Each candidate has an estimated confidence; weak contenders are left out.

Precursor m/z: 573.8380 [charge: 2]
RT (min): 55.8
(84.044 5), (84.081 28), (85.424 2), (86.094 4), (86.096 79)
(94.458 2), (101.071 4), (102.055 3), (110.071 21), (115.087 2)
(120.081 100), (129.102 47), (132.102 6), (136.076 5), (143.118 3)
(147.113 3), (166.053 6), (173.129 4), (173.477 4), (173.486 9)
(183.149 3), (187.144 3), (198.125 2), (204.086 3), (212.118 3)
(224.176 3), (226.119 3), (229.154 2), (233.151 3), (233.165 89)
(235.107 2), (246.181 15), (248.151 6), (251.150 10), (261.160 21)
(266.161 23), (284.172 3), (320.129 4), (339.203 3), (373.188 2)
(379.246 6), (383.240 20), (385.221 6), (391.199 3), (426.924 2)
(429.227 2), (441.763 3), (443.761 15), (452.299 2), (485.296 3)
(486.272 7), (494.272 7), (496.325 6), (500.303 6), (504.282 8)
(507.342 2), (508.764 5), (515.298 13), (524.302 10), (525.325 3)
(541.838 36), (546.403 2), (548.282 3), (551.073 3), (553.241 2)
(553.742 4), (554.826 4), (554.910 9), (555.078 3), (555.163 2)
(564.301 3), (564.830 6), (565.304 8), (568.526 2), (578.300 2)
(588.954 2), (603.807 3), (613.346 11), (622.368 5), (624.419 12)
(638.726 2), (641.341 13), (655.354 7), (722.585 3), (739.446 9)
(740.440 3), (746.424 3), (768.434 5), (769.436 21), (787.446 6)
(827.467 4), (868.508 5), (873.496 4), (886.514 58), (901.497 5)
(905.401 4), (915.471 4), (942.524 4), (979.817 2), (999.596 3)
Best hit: FIFDKLHKV (prob. 99%)
Mods: none
Molecular formula: C57H87N13O12
Calculated mass: 1145.6597 Da
Precursor error: +1.5 ppm
Intensity explained: 60%
Bond coverage: 8 of 8
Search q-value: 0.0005
Protein: Pannexin-2 (PANX2, Q96RD6)
Protein positions: 320-328
Measured neutral mass: 1145.661 Da
Residues whose order the peaks leave open: none
Labelled peaks: 120.08 -> imm F, 233.17 -> a2, 86.10 -> imm L/I, 886.51 -> y7, 84.08 -> imm K-NH3, 266.16 -> int. HK, 110.07 -> imm H, 261.16 -> b2, 383.24 -> y3, 443.76 -> y7++, 246.18 -> y2, 515.30 -> b8++, 624.42 -> y5, 251.15 -> int. LH, 739.45 -> y6, 504.28 -> int. IFDK, 494.27 -> int. DKLH, 500.30 -> y8++, 379.25 -> int. KLH, 496.33 -> y4, 564.83 -> precursor-H2O++, 901.50 -> b7, 868.51 -> y7-H2O, 873.50 -> a7, 999.60 -> y8, 391.20 -> int. FDK, 746.42 -> b6-H2O, 507.34 -> int. KLHK, 229.15 -> y2-NH3

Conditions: Biological source: Homo sapiens. Recorded for this sample: run type: fraction series; strain: SK-N-MC expressing HLA-A*02:01; material: cells; health: Ewing sarcoma; treatment: interferon gamma; dose: 100 IU/mL; time: 24 h; extract: HLA class I peptides (bb7.2 immunoprecipitation); fraction: 3. No protease step here; the peptides were measured undigested. Mass spectrometer Orbitrap Fusion, fragmentation HCD.